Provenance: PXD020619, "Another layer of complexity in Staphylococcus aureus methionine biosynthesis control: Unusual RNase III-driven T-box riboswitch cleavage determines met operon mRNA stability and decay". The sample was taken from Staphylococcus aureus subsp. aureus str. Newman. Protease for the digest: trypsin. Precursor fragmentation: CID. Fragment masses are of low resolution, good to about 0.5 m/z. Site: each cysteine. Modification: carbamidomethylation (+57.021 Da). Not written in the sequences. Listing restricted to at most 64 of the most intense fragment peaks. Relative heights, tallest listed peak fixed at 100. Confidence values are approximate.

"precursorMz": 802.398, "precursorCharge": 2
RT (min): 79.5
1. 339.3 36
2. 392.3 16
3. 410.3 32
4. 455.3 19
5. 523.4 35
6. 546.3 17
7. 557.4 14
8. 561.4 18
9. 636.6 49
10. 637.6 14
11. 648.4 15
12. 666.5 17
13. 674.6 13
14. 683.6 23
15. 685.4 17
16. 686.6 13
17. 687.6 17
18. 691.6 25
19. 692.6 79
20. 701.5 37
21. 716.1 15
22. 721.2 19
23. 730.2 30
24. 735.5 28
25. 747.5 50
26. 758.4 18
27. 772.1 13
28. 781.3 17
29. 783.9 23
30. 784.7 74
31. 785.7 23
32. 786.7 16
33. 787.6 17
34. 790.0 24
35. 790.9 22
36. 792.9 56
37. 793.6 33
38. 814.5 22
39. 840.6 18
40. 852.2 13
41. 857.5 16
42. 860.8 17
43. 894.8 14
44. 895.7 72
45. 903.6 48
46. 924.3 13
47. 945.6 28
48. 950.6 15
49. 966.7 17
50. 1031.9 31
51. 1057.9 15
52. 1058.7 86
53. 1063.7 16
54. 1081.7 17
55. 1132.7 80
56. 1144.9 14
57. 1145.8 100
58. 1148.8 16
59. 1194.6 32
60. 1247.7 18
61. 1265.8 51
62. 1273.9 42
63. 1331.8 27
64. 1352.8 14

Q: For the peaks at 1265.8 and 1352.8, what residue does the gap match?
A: The distance between the peaks is 87.0, which fits the residue mass of serine (S), 87.0.

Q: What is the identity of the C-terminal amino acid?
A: Residue: lysine (K).

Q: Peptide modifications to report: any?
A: Yes, it carries a heavy SILAC label on K14.

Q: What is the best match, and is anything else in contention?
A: {"SDQQSYCVLIASPK(+8)": 0.99}

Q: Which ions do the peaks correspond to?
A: 339.3 y3; 392.3 y4-H2O; 410.3 y4; 523.4 y5; 546.3 b5; 636.6 y6; 637.6 y6 M+1; 691.6 b6-H2O; 701.5 y12²⁺; 735.5 y7; 793.6 precursor-H2O²⁺; 895.7 y8; 950.6 b8-H2O; 1058.7 y9; 1063.7 b9-H2O; 1081.7 b9; 1145.8 y10; 1194.6 b10; 1247.7 b11-H2O; 1265.8 b11; 1273.9 y11; 1352.8 b12

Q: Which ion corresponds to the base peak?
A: The ion at m/z 1145.8 is y10, corresponding to the last 10 residues (SYCVLIASPK), charge 1+.